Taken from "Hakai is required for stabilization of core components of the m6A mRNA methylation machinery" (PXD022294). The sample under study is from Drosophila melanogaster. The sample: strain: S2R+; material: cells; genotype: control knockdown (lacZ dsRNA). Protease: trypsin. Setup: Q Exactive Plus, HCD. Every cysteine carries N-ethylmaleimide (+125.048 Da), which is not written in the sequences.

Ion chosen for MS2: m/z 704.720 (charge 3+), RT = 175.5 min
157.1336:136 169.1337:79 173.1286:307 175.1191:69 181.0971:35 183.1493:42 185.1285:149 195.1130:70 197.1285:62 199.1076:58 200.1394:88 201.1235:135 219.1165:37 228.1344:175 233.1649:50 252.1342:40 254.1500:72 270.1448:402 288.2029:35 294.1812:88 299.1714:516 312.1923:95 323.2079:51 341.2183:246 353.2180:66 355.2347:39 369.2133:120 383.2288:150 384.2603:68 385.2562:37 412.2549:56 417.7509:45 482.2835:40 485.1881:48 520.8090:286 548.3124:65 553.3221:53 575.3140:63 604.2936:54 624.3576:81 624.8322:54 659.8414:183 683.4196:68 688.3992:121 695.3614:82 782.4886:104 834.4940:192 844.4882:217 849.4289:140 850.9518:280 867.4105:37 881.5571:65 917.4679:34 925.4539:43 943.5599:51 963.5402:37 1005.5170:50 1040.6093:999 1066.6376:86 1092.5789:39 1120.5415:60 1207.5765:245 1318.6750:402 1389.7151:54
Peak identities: 175.1191 -> y(1) +R | 482.2835 -> y(4) +AVH | 553.3221 -> y(5) +A | 624.3576 -> y(6) +A | 834.4940 -> y(8) +PI | 417.7509 -> y(8) 2+ | 963.5402 -> y(9) +E | 1092.5789 -> y(10) +E | 1318.6750 -> y(12) +PE | 659.8414 -> y(12) 2+ | 1389.7151 -> y(13) +A | 695.3614 -> y(13) 2+ | 850.9518 -> y(16) 2+ +PTL | 185.1285 -> b(2) +AI | 299.1714 -> b(3) +N | 412.2549 -> b(4) +L | 157.1336 -> a(2) | 384.2603 -> a(4) | 294.1812 -> int(LPT-H2O) | 312.1923 -> int(LPT) | 341.2183 -> int(INL) | 353.2180 -> int(PIAA) | 383.2288 -> int(PTLA) | 485.1881 -> int(PEEE)
Best match: AINLPTLAPEEEPIAAAVHR
How sure: 99%
PTMs: none; Chemical formula: C94H154N26O29; Calculated monoisotopic mass: 2111.1375 Da; Explained intensity: 40%; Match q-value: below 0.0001; Stretches of unproven order: A1-I2, P5-L7, P9-E10, P13-I14, A17-H19